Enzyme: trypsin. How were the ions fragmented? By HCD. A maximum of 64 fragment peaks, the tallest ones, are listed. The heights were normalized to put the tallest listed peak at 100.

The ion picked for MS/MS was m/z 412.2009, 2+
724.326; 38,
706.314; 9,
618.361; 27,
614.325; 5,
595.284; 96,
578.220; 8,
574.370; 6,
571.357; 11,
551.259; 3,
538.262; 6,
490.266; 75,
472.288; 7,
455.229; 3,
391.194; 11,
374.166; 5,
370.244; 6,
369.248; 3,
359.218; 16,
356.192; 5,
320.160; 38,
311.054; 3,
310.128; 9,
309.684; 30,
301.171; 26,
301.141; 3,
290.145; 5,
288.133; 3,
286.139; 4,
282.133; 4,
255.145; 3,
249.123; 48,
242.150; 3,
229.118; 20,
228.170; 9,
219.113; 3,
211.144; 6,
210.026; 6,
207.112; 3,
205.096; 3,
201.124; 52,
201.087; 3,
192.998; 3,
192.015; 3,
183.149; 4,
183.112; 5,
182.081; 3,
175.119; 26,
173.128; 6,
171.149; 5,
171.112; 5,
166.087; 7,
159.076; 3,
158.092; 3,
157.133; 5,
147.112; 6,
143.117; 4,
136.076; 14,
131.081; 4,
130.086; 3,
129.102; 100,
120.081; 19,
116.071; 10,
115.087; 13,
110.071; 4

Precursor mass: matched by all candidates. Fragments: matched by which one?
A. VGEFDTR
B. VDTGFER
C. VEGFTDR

Answer: C

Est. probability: 0.99
Peak annotations: imm. F (120.081), y1-NH3 (158.092), y1 (175.119), a2 (201.124), b2 (229.118), b3 (286.139), y2 (290.145), y3-NH3 (374.166), y3 (391.194), y4 (538.262), y5 (595.284), y6-H2O (706.314), y6 (724.326)